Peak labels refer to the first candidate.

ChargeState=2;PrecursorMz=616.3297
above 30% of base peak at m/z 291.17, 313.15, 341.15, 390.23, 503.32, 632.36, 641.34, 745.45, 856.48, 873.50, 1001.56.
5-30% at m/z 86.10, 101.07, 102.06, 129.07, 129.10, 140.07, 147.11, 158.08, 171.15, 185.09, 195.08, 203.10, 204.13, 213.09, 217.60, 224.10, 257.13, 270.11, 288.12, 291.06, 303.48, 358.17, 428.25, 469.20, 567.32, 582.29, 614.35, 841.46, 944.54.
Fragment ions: 147.11 [y1 +K]; 204.13 [y2 +G]; 291.17 [y3 +S]; 390.23 [y4 +V]; 503.32 [y5 +I]; 632.36 [y6 +E]; 745.45 [y7 +I]; 873.50 [y8 +Q]; 944.54 [y9 +A]; 1001.56 [y10 +G]; 288.12 [b3 +ETG]; 129.10 [y1-H2O]; 614.35 [y6-H2O]; 856.48 [y8-NH3]; 428.25 [y8-H2O++]; 213.09 [b2-H2O]; 270.11 [b3-H2O]; 341.15 [b4-H2O]; 469.20 [b5-H2O]; 582.29 [b6-H2O]; 102.06 [a1]; 203.10 [a2]; 129.07 [internal GA]; 257.13 [internal GAQ]; 358.17 [internal TGAQ]; 86.10 [immonium L/I]; 101.07 [immonium Q]
Match: ETGAQIEIVSGK - 99%
Modified residues: none | Molecular formula: C52H90N14O20 | Monoisotopic mass: 1230.6456 Da | Mass error: -0.6 ppm | Intensity explained: 78% | Bonds covered: 10 of 11 | Protein: Drosophila dodeca-satellite protein 1 (Dp1, Q9U982) | Position in protein: 128-139 | Measured neutral mass: 1230.645 Da | Order not fixed by the main ion series: E1-T2

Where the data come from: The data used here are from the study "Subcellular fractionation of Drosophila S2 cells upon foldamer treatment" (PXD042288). Origin (species): Drosophila melanogaster. Sample conditions: material: cultured cells; medium: Schneider's Drosophila medium; time: 48 h. Proteins were subjected to digestion with trypsin. The instrument in this experiment was Q Exactive HF; ions were fragmented by HCD.